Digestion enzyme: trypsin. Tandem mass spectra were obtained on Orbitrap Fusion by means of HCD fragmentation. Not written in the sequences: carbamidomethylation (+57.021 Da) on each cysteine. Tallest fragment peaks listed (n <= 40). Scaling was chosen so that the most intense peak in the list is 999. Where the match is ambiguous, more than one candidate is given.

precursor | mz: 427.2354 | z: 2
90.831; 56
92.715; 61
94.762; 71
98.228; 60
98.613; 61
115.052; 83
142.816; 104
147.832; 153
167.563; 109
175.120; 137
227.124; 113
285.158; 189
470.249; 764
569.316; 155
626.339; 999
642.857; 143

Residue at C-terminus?
The residue is arginine (R).

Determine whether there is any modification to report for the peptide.
No, there is none to report.

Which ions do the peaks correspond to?
115.052 -> b2; 175.120 -> y1; 285.158 -> b4; 470.249 -> y4; 569.316 -> y5; 626.339 -> y6

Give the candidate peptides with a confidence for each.
1) GGIGVSAHR 99%

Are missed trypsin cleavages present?
No, none.

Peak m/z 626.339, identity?
mz=626.339; ion=y6; description=the last 6 residues (GVSAHR), charge 1+

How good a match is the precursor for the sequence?
Calculated m/z 427.2356 implies an error of -0.4 ppm.